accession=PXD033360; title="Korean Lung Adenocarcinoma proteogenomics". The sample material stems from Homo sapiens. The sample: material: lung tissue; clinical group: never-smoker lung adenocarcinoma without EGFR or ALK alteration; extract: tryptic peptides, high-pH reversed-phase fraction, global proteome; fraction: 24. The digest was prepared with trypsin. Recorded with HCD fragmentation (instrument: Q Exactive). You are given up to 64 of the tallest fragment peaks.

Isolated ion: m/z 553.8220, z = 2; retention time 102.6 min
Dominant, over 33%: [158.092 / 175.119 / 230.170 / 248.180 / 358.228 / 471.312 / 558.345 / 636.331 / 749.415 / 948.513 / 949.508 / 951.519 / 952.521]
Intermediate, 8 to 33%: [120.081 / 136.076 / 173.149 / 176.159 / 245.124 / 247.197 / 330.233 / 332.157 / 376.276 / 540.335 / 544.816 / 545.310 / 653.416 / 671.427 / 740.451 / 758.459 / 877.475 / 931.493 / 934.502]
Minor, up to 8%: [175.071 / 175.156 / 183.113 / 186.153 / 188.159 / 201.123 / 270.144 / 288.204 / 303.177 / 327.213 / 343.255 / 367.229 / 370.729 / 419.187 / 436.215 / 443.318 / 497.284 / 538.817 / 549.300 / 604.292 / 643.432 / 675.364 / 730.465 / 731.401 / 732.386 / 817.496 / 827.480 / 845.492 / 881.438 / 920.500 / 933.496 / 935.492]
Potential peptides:
  [TMT6plex]-QLSLSSSR, probability 99%
Modified residues: a TMT 6/10/11-plex tag on the N-terminus; Formula: C43[13C]4H84N13[15N]O16; Theoretical neutral mass: 1105.6294 Da; Error: +0.0 ppm; Intensity explained: 57%; Source protein: LIM domain-containing protein 1 (LIMD1, Q9UGP4); Species: Homo sapiens; Observed mass: 1105.629 Da; Order taken from the database: none
Peak labels: 158.092 = y1-NH3, 175.071 = int(SS), 175.119 = y1, 183.113 = int(LS-H2O), 201.123 = int(LS), 230.170 = intact tag, 245.124 = y2-NH3, 330.233 = a1, 332.157 = y3-NH3, 358.228 = b1, 419.187 = y4-NH3, 436.215 = y4, 443.318 = a2, 471.312 = b2, 540.335 = b3-H2O, 544.816 = precursor-H2O^2, 545.310 = precursor-NH3^2, 549.300 = y5, 558.345 = b3, 636.331 = y6, 643.432 = a4, 653.416 = b4-H2O, 671.427 = b4, 730.465 = a5, 731.401 = y7-H2O, 732.386 = y7-NH3, 740.451 = b5-H2O, 749.415 = y7, 758.459 = b5, 817.496 = a6, 827.480 = b6-H2O, 845.492 = b6